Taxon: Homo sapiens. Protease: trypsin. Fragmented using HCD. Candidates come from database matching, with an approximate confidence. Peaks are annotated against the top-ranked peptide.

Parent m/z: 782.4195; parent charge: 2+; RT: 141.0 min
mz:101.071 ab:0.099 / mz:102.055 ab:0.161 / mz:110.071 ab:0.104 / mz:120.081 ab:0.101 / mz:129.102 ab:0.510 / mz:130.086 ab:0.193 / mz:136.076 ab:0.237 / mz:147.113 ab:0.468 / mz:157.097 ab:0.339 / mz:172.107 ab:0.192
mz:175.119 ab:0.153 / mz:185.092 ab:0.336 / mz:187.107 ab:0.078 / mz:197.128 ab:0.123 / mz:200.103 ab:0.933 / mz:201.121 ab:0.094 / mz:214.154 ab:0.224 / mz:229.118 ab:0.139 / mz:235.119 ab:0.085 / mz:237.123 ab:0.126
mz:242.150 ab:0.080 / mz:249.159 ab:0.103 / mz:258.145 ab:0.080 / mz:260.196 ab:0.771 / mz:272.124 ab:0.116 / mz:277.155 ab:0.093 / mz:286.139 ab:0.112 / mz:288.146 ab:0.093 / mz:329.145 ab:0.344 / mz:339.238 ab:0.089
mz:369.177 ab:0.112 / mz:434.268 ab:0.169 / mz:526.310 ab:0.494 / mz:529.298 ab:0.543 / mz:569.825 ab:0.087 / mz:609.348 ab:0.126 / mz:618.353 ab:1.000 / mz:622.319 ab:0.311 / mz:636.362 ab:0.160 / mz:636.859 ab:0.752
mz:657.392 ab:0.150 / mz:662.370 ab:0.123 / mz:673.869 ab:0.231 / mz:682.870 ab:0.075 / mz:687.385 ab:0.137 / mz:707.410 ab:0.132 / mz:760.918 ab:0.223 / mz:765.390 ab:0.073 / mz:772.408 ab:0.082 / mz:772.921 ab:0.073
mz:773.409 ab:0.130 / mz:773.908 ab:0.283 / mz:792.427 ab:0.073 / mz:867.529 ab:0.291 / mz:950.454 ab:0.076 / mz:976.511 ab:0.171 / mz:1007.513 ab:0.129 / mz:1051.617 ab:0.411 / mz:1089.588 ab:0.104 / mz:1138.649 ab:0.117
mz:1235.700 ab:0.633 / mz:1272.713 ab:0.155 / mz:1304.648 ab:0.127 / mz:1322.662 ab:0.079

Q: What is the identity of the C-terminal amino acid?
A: Lysine [K].

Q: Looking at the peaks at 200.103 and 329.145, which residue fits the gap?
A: They sit 129.042 apart, and that matches glutamate (E) (residue mass 129.043).

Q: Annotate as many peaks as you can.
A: 147.113 y1 | 260.196 y2 | 529.298 y5 | 657.392 y6 | 867.529 y8 | 434.268 y8^2+ | 1051.617 y10 | 526.310 y10^2+ | 1138.649 y11 | 569.825 y11^2+ | 1235.700 y12 | 618.353 y12^2+ | 682.870 y13^2+ | 200.103 b2 | 329.145 b3 | 1304.648 b13 | 129.102 y1-18 | 130.086 y1-17 | 609.348 y12-18^2+ | 673.869 y13-18^2+ | 172.107 a2 | 773.409 precursor-18^2+ | 773.908 precursor-17^2+ | 157.097 int(PS-28) | 185.092 int(PS) | 229.118 int(VE) | 272.124 int(SPS) | 286.139 int(GDI) | 339.238 int(PIK) | 369.177 int(PSPS) | 102.055 imm. E

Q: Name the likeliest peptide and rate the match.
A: [Carbamyl]-GVEPSPSPIKPGDIK, 0.99